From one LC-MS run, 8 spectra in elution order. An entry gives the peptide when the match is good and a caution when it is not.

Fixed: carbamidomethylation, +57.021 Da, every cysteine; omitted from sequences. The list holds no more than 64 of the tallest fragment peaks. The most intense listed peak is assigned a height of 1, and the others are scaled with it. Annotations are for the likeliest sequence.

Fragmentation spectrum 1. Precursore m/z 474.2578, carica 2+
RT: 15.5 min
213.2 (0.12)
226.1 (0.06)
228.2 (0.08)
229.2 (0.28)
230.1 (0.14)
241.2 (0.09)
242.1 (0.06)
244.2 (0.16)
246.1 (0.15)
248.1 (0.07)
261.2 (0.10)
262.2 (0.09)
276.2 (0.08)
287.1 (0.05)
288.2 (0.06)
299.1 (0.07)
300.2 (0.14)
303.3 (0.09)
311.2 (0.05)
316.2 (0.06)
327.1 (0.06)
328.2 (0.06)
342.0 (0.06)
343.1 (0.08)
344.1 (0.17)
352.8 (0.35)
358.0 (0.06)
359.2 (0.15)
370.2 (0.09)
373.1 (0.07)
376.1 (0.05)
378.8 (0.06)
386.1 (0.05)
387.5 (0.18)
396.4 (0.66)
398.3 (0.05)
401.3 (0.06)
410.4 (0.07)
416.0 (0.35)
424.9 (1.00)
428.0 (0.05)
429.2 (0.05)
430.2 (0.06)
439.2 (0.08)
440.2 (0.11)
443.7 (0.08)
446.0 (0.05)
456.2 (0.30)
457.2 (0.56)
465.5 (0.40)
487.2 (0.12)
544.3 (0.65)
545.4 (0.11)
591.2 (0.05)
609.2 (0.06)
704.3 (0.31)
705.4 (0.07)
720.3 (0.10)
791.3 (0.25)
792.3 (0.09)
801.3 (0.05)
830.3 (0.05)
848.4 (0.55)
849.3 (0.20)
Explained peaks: 226.1 [b3-H2O]; 244.2 [b3 or y4²⁺]; 303.3 [y2]; 352.8 [y6²⁺]; 376.1 [a4]; 386.1 [b4-H2O]; 396.4 [y7²⁺]; 398.3 [y3-H2O]; 424.9 [y8²⁺]; 465.5 [p-H2O²⁺]; 487.2 [y4]; 544.3 [y5]; 545.4 [y5 13C]; 704.3 [y6]; 705.4 [y6 13C]; 791.3 [y7]; 792.3 [y7 13C]; 801.3 [b8]; 830.3 [y8-H2O]; 848.4 [y8]; 849.3 [y8 13C]
First choice: VGSCGAIRK
Confidence in the match: 0.99
Precursor error: -0.8 ppm

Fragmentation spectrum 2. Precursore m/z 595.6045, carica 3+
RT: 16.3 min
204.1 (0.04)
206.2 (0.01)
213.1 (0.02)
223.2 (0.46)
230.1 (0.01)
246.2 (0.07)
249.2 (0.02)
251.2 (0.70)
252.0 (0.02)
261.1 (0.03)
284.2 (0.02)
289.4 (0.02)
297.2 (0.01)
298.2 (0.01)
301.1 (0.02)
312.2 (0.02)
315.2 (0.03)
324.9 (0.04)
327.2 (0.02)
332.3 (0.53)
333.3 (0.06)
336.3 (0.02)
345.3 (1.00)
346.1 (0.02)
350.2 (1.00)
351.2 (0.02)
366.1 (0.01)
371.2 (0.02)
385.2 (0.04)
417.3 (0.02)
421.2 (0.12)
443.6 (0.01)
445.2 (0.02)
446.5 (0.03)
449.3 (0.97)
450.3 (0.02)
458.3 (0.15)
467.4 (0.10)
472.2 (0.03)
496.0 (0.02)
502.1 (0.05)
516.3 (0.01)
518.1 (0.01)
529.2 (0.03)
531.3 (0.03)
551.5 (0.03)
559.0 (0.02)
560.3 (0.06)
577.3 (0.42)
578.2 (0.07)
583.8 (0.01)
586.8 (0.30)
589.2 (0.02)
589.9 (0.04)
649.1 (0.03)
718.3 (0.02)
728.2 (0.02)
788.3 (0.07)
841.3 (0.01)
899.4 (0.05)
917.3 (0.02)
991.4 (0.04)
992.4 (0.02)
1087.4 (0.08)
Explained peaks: 371.2 [y3]; 467.4 [y8²⁺]; 560.3 [y10²⁺]; 577.3 [b5-H2O]; 586.8 [y11-H2O²⁺]; 718.3 [y6]; 991.4 [y9]; 992.4 [y9 13C]
First choice: QHQSNAQGSEEAFSHK
Confidence in the match: 0.99
Precursor error: +2.4 ppm

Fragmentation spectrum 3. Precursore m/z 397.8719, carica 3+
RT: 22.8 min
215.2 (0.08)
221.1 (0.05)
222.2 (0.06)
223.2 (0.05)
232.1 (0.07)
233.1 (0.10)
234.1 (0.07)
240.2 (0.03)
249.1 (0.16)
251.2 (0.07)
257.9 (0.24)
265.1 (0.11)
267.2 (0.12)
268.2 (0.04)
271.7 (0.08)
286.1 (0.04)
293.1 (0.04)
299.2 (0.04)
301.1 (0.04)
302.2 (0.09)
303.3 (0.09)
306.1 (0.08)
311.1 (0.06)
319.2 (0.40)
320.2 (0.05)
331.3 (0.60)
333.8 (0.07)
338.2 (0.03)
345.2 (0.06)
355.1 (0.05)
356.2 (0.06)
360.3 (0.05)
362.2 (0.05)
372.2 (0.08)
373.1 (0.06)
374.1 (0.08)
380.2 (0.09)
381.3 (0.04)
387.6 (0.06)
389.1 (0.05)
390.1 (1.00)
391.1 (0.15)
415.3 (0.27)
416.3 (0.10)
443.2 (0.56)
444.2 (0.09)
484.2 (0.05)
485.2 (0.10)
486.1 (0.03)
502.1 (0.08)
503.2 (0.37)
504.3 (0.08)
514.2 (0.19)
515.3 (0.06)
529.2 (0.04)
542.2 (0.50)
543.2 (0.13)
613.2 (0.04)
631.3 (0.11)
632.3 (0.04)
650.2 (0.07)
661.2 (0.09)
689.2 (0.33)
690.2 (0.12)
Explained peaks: 232.1 [y2]; 301.1 [y3-H2O]; 306.1 [b3]; 319.2 [y3]; 372.2 [y4-H2O]; 390.1 [y4]; 391.1 [y4 13C]; 443.2 [b4]; 444.2 [b4 13C]; 485.2 [y5-H2O]; 486.1 [y5-H2O 13C]; 503.2 [y5]; 504.3 [y5 13C]; 542.2 [b5]; 543.2 [b5 13C]; 689.2 [b6]; 690.2 [b6 13C]
First choice: (pyro)-QGHHVFIASGR
Confidence in the match: 0.99
Precursor error: -0.5 ppm

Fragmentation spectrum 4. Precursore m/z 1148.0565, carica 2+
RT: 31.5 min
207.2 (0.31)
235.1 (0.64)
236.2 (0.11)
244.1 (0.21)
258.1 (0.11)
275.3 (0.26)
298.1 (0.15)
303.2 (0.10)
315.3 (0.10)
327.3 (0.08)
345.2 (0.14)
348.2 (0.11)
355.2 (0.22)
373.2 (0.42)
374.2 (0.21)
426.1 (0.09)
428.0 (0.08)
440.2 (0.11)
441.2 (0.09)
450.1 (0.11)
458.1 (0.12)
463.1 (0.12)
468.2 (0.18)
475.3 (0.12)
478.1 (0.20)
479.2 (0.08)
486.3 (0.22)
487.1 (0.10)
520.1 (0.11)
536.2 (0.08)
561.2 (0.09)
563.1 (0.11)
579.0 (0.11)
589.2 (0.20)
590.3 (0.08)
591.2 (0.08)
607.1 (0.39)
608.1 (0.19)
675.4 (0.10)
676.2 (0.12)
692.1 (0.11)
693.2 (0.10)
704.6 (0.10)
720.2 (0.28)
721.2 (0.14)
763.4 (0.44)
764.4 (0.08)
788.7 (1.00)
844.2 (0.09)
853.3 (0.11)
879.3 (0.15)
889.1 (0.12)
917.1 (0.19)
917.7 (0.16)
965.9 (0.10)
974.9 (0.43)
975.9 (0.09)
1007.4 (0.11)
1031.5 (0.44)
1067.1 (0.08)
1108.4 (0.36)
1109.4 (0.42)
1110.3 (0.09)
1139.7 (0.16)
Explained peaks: 207.2 [a2]; 235.1 [b2]; 258.1 [y2-NH3]; 275.3 [y2]; 348.2 [b3]; 463.1 [b4]; 475.3 [y4]; 520.1 [b5]; 563.1 [a6]; 589.2 [y5]; 590.3 [y5 13C]; 591.2 [b6]; 676.2 [y6]; 720.2 [b7]; 721.2 [b7 13C]; 763.4 [y7]; 764.4 [y7 13C]; 788.7 [y15²⁺]; 917.1 [y18²⁺]; 974.9 [y19²⁺]; 1007.4 [y9]; 1108.4 [y10]
First choice: YALDGAEPAEGITEDSSNTVKK
Confidence in the match: 0.99
Precursor error: +3.1 ppm

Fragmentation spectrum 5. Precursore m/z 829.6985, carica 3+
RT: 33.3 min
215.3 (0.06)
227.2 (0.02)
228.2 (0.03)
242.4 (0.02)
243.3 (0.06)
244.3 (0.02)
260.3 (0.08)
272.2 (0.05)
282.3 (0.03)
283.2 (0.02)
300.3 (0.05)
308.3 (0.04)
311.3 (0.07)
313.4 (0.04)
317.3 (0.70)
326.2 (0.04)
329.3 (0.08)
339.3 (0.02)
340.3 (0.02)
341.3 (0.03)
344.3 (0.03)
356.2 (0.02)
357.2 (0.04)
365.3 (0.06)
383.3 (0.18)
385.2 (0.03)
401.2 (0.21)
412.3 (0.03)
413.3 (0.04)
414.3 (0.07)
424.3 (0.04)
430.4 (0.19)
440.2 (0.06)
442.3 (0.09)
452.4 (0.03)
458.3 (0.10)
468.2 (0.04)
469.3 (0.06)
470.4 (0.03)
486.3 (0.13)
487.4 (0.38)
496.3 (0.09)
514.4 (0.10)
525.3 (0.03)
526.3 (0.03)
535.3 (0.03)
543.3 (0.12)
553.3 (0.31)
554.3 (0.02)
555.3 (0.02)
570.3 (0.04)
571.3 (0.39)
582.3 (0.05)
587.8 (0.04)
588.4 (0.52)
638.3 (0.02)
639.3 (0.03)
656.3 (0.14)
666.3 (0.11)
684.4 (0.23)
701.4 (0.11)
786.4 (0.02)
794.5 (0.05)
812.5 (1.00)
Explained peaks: 227.2 [y2]; 228.2 [a2]; 357.2 [a3]; 458.3 [a4]; 486.3 [b4]
First choice: VRETAANSEGQFDFDGGSYASAAH
Confidence in the match: 0.60

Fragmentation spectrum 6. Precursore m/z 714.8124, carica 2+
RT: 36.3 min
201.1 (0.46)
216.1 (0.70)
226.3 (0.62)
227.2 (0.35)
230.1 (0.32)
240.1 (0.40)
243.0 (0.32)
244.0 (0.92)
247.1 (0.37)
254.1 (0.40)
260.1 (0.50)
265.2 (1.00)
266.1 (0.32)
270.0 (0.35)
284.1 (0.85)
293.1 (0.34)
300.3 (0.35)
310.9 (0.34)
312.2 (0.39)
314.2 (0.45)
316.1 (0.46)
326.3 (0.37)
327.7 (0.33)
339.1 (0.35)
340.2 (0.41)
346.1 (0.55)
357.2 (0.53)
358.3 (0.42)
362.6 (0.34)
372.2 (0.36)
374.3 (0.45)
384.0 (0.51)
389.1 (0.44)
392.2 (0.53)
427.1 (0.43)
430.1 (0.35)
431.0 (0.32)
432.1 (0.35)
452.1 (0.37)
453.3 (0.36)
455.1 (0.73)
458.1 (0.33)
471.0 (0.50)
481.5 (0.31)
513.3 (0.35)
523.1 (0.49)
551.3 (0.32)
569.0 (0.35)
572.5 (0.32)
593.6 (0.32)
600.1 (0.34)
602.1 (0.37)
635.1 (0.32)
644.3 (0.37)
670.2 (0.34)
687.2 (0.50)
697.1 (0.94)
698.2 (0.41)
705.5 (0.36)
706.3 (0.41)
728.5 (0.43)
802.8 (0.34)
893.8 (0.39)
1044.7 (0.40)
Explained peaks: 216.1 [a2]; 244.0 [b2]; 310.9 [y6²⁺]; 392.2 [y4]; 430.1 [b4]
First choice: WGADTMM(ox)DLSTGK
Confidence in the match: 0.55
Alternatives: WGADTM(ox)MDLSTGK - 0.35

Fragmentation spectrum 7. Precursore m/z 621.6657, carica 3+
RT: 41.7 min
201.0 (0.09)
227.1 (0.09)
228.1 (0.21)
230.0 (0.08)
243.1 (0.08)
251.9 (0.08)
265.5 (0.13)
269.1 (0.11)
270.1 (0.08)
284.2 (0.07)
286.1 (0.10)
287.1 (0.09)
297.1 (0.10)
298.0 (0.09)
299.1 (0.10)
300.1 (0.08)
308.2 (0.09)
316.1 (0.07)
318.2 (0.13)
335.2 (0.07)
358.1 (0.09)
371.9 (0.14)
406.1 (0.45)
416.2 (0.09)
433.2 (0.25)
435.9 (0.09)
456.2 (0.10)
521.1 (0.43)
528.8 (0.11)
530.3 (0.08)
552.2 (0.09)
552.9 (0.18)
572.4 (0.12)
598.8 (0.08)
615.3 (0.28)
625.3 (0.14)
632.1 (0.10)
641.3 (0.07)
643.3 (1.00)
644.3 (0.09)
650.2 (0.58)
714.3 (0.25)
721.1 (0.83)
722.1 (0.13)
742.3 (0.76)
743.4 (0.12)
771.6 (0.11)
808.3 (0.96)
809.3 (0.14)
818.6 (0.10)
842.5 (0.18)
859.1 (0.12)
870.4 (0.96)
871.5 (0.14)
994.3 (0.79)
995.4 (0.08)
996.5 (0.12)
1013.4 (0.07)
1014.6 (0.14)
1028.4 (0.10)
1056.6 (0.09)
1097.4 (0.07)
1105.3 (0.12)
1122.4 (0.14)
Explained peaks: 243.1 [b2 or y2-NH3]; 299.1 [y3-H2O]; 435.9 [y8²⁺]; 625.3 [b6-H2O]; 643.3 [b6]; 714.3 [a7]; 742.3 [b7]; 743.4 [b7 13C]; 859.1 [b16²⁺]; 870.4 [y8]; 871.5 [y8 13C]
First choice: (pyro)-QMGLMVVNHLLTPEGIK
Confidence in the match: 0.75

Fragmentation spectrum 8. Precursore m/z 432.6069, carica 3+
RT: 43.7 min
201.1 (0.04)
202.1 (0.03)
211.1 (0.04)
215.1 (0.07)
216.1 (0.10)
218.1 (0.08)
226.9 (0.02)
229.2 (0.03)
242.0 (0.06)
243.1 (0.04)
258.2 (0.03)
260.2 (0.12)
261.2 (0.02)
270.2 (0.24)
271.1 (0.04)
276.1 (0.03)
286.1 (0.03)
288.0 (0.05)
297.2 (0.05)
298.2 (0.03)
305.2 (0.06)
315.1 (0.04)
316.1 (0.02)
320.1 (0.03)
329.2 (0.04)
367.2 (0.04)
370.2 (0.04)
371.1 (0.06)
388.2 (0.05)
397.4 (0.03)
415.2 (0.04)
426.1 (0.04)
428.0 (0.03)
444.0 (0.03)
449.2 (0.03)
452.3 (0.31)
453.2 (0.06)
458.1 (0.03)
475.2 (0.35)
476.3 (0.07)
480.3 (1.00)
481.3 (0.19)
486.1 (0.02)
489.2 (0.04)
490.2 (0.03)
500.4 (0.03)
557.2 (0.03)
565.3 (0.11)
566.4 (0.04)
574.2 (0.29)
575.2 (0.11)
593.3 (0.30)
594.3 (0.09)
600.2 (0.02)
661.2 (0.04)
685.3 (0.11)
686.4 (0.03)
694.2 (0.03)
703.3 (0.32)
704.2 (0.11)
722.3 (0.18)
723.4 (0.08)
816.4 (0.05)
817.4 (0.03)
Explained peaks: 260.2 [y2]; 270.2 [b2]; 367.2 [b3]; 370.2 [y3-H2O]; 371.1 [y3-NH3]; 388.2 [y3]; 452.3 [a4]; 458.1 [y4-NH3]; 475.2 [y4]; 476.3 [y4 13C]; 480.3 [b4]; 481.3 [b4 13C]; 565.3 [a5]; 574.2 [y5]; 593.3 [b5]; 594.3 [b5 13C]; 685.3 [y6-H2O]; 686.4 [y6-H2O 13C]; 703.3 [y6]; 704.2 [y6 13C]; 722.3 [b6]; 723.4 [b6 13C]; 816.4 [y7]; 817.4 [y7 13C]
First choice: RLPLLEVSQLK
Confidence in the match: 0.99
Precursor error: +1.2 ppm

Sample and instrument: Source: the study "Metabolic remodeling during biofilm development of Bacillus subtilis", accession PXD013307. The biological source of the sample is Bacillus subtilis subsp. subtilis NCIB 3610 = ATCC 6051 = DSM 10. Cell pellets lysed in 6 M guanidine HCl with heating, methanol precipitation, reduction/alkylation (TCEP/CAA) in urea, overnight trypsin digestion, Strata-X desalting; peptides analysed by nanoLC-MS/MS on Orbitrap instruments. Sample details: strain: NCIB 3610; material: pellicle biofilm cells; time: 32 h. Digestion of the proteins employed trypsin. The fragmentation method was HCD. Fragment m/z values are accurate only to about 0.5.